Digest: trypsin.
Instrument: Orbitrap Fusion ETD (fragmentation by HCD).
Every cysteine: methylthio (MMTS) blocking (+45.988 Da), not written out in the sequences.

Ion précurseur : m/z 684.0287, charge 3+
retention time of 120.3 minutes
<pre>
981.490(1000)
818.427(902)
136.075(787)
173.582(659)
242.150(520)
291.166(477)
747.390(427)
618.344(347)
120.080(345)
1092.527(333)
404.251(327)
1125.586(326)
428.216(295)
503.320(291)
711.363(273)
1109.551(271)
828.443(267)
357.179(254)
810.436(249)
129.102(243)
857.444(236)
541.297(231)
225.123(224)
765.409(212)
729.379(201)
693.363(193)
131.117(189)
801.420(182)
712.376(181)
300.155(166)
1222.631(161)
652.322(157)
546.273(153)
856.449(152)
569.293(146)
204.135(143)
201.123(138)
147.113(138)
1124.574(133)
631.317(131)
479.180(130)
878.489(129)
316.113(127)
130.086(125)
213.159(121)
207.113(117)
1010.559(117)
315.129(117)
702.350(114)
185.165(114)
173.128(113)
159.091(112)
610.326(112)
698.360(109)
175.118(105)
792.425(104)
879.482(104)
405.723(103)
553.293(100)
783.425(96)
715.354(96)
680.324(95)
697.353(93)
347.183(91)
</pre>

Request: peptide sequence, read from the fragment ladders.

The precursor has m/z 684.0287 and charge 3+, which gives a neutral mass of 2049.064 Da.

y series, read from the C-terminus, starting from water plus a proton (19.018):
y1 147.113: +128.095 = K
y2 204.135: +57.022 = G
y3 291.166: +87.031 = S
y4 404.251: +113.085 = L/I
y5 503.320: +99.069 = V
y6 618.344: +115.024 = D
y7 747.390: +129.046 = E
y8 818.427: +71.037 = A
y9 981.490: +163.063 = Y
y10 1109.551: +128.061 = Q
y11 1222.631: +113.080 = L/I
From: last y ion; to: whole peptide (MH+); difference: 827.44 = an unresolved gap

b series, N-terminal residue first, counted from a proton (1.007):
b2 242.150: +241.143 = a mass that would fit L/I + Q
b3 357.179: +115.029 = D
b4 428.216: +71.037 = A
b5 541.297: +113.081 = L/I
b7 729.379: +188.082 = a mass that would fit S + T
b8 828.443: +99.064 = V

That gives {241.143}DAL{188.082}VLQYAEDVLSGK; these steps do not settle the rest. I and L are not distinguished.

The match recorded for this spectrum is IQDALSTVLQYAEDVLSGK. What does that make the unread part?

241.143: IQ, 241.143 by calculation
188.082: ST, 188.080 by calculation
Peptide mass: 2049.063 Da (calculated).

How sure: very strong, 99%
Ions assigned:
  147.113 y(1)+
  204.135 y(2)+
  291.166 y(3)+
  404.251 y(4)+
  503.320 y(5)+
  618.344 y(6)+
  747.390 y(7)+
  818.427 y(8)+
  981.490 y(9)+
  1109.551 y(10)+
  1222.631 y(11)+
  242.150 b(2)+
  357.179 b(3)+
  428.216 b(4)+
  541.297 b(5)+
  729.379 b(7)+
  828.443 b(8)+
  129.102 y(1)-H2O+
  130.086 y(1)-NH3+
  1092.527 y(10)-NH3+
  546.273 y(10)-H2O++
  225.123 b(2)-NH3+
  610.326 b(6)-H2O+
  711.363 b(7)-H2O+
  810.436 b(8)-H2O+
  173.128 internal LS-CO
  185.165 internal VL-CO
  201.123 internal LS
  213.159 internal VL
  300.155 internal DAL
  315.129 internal QDA
  316.113 internal AED
  479.180 internal YAED
  136.075 immonium Y